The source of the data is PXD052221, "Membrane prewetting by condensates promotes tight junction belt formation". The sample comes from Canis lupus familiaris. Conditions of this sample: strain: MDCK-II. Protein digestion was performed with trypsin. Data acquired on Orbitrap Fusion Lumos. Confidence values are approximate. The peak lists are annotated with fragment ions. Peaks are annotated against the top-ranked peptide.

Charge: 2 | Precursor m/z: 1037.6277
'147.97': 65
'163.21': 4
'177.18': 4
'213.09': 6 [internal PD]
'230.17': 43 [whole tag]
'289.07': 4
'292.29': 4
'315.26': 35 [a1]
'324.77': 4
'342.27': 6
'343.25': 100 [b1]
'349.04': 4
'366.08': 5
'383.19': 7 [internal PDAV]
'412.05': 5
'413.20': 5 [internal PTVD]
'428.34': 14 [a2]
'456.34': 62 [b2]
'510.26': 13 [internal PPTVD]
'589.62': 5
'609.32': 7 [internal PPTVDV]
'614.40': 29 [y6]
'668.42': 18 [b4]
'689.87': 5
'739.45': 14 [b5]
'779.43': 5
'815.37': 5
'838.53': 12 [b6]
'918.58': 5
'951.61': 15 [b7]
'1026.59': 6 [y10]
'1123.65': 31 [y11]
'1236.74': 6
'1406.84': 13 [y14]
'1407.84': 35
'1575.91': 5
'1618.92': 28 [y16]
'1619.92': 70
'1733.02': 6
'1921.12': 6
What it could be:
1. (tmt)-LIPDAVLPPTVDVVALGR, 0.90
Modifications: a TMT 6/10/11-plex tag on the N-terminus
Monoisotopic mass: 2073.2401 Da
Error: +0.4 ppm
Backbone bonds with an ion: 8 of 17
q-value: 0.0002
Species: Canis lupus
Measured neutral mass: 2073.241 Da
Order not shown by the fragments: P3-D4, P9-D12, V13-R18